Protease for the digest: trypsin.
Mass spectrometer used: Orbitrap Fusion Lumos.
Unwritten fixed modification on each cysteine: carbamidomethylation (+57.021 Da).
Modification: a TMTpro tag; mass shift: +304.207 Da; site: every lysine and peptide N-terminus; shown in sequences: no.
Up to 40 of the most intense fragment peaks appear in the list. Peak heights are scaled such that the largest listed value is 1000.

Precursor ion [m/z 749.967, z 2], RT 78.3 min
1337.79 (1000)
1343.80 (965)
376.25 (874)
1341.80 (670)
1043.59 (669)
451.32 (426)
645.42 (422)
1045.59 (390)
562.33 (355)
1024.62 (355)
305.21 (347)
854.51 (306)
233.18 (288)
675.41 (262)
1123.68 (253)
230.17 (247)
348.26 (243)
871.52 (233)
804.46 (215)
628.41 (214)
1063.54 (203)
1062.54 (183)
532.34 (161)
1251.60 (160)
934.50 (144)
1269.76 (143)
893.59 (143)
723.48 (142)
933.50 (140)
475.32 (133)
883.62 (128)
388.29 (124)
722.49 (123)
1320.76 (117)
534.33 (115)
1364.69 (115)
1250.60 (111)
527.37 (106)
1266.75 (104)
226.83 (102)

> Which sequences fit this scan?
* AVGLPEIQVIR 0.99

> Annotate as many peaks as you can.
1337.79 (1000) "unassigned"
1343.80 (965) "unassigned"
376.25 (874) "b(1)"
1341.80 (670) "unassigned"
1043.59 (669) "unassigned"
451.32 (426) "unassigned"
645.42 (422) "b(4)"
1045.59 (390) "unassigned"
562.33 (355) "unassigned"
1024.62 (355) "y(9)"
305.21 (347) "intact tag"
854.51 (306) "y(7)"
233.18 (288) "unassigned"
675.41 (262) "unassigned"
1123.68 (253) "y(10)"
230.17 (247) "unassigned"
348.26 (243) "a(1)"
871.52 (233) "b(6)"
804.46 (215) "unassigned"
628.41 (214) "y(5)"
1063.54 (203) "unassigned"
1062.54 (183) "unassigned"
532.34 (161) "b(3)"
1251.60 (160) "unassigned"
934.50 (144) "unassigned"
1269.76 (143) "unassigned"
893.59 (143) "unassigned"
723.48 (142) "unassigned"
933.50 (140) "unassigned"
475.32 (133) "b(2)"
883.62 (128) "unassigned"
388.29 (124) "unassigned"
722.49 (123) "unassigned"
1320.76 (117) "unassigned"
534.33 (115) "unassigned"
1364.69 (115) "unassigned"
1250.60 (111) "unassigned"
527.37 (106) "unassigned"
1266.75 (104) "unassigned"
226.83 (102) "unassigned"
Likely also present: AWLEEEMGIKK (3+, m/z 749.44): y(1) 451.32, b(2) 562.33, b(3) 675.41, b(4) 804.46, y(2) 883.62, b(5) 933.50, b(6) 1062.54, b(8) 1250.60